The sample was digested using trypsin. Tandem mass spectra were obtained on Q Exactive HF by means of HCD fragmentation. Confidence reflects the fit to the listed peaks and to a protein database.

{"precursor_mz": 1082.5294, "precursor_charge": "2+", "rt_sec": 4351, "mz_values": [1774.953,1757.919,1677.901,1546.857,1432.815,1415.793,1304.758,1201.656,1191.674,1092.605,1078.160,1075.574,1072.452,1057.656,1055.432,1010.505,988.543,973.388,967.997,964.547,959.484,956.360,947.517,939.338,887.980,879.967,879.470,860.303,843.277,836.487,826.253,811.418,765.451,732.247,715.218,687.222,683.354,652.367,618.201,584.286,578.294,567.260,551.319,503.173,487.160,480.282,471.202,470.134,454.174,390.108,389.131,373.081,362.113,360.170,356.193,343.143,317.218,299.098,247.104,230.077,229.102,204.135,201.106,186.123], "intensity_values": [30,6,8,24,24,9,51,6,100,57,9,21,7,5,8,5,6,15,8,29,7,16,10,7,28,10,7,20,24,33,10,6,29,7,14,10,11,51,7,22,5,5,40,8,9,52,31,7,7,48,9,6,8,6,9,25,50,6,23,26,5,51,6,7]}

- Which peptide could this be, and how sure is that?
  DNC[+57.0215]PMNQIVQQALTAYLGK, probability 0.99

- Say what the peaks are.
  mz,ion
186.123,y2-H2O
201.106,int(PM-CO)
204.135,y2
229.102,int(PM)
230.077,b2
317.218,y3
343.143,int(PMN)
356.193,int(NQI)
362.113,a3
373.081,b3-NH3
389.131,int(C[+57.0215]PM)
390.108,b3
470.134,b4-NH3
471.202,int(PMNQ)
480.282,y4
487.160,b4
503.173,int(NC[+57.0215]PM)
551.319,y5
584.286,int(PMNQI)
618.201,b5
652.367,y6
683.354,int(PMNQIV)
715.218,b6-NH3
732.247,b6
765.451,y7
836.487,y8
843.277,b7-NH3
860.303,b7
879.470,y16-NH3^2+
879.967,y16-NH3^2+ M+1
887.980,y16^2+
947.517,y9-NH3
956.360,b8-NH3
959.484,y17-NH3^2+
964.547,y9
967.997,y17^2+
973.388,b8
1055.432,b9-NH3
1072.452,b9
1075.574,y10-NH3
1092.605,y10
1191.674,y11
1304.758,y12
1415.793,y13-NH3
1432.815,y13
1546.857,y14
1677.901,y15
1757.919,y16-NH3
1774.953,y16

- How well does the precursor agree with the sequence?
  Using the theoretical m/z of 1082.5299, one obtains an error of -0.5 ppm.

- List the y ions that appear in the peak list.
  y2, y3, y4, y5, y6, y7, y8, y9, y10, y11, y12, y13, y14, y15, y16 and y17.

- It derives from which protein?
  Sulfite reductase [ferredoxin] (sir, P72854), residues 617 to 635.

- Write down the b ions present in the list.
  b2, b3, b4, b5, b6, b7, b8 and b9.